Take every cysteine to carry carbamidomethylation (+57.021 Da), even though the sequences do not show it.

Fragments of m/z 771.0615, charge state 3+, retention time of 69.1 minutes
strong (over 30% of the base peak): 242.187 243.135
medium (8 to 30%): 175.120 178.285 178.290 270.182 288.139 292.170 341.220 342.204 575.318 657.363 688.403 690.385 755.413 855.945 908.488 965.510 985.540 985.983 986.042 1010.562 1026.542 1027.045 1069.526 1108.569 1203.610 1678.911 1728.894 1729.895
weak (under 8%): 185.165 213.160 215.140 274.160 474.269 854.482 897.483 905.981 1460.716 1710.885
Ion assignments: 175.120 (y1), 474.269 (y4), 575.318 (y5), 688.403 (y6), 908.488 (y8), 965.510 (y9), 1108.569 (y10), 985.983 (y18^2+), 213.160 (b2), 270.182 (b3), 341.220 (b4), 755.413 (b8), 854.482 (b9), 1203.610 (b12), 1460.716 (b15), 185.165 (a2), 242.187 (a3), 215.140 (int LT)
Proposed peptide: LVGAPPGYVGYEE[Methyl]GGYLTEAVR
Reliability: good
Mods: methylation on E13 | Formula: C106H159N25O33 | Error: +4.1 ppm | Intensity explained: 50% | Cleavages seen: 13 of 21 | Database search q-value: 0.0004 | Species: Escherichia coli | Residues the ladder does not order: L1-V2, P5-Y8, G10-E12, E19-V21

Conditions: Species sampled: Escherichia coli. The sample: fraction: peptide SEC fraction 7. Digestion: trypsin. Note that the data were acquired on Orbitrap Fusion Lumos with HCD fragmentation.